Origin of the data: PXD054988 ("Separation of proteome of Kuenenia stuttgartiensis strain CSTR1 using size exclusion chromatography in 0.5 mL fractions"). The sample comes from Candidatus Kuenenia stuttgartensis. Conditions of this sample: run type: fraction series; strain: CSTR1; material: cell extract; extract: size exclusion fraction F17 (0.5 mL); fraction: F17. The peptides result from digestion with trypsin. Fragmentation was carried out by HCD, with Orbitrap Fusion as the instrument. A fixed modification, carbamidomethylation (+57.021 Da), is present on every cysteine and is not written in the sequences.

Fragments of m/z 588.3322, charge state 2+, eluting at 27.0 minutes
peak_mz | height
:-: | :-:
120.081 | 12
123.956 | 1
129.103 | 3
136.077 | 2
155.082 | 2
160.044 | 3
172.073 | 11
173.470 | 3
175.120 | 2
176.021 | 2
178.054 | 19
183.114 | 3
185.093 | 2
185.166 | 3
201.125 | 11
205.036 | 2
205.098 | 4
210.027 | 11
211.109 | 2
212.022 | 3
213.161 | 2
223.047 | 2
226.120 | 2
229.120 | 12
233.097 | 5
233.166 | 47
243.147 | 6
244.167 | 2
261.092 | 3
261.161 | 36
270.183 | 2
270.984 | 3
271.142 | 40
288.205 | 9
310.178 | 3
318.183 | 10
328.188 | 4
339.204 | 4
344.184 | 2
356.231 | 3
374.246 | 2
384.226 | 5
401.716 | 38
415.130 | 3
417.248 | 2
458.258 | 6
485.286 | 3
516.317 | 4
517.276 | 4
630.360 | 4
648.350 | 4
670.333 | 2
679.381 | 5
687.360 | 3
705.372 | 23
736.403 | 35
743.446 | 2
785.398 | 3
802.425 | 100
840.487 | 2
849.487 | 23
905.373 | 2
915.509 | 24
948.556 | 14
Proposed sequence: FILPGYNVRP
Reliability: high, 99%
Modifications: none
Precursor error: -0.0 ppm
Bond coverage: 5 of 9
From protein: GDP-4-keto-6-deoxy-D-mannose 3-dehydratase (rfbE_4, A0A2C9CFW4)
Residues: 240-249
Species: Kuenenia stuttgartiensis
Observed mass: 1174.650 Da
Cleavage: one end was not made by the enzyme
Stretches of unproven order: F1-I2, N7-P10
Labelled peaks: [(802.425, "y7"), (233.166, "a2"), (401.716, "y7 2+"), (261.161, "b2"), (915.509, "y8"), (705.372, "y6"), (120.081, "F immonium"), (458.258, "y8 2+"), (648.350, "y5"), (356.231, "b3-H2O"), (687.360, "int PGYNVR"), (485.286, "y4"), (785.398, "y7-NH3"), (136.077, "Y immonium"), (374.246, "b3"), (155.082, "int PG")]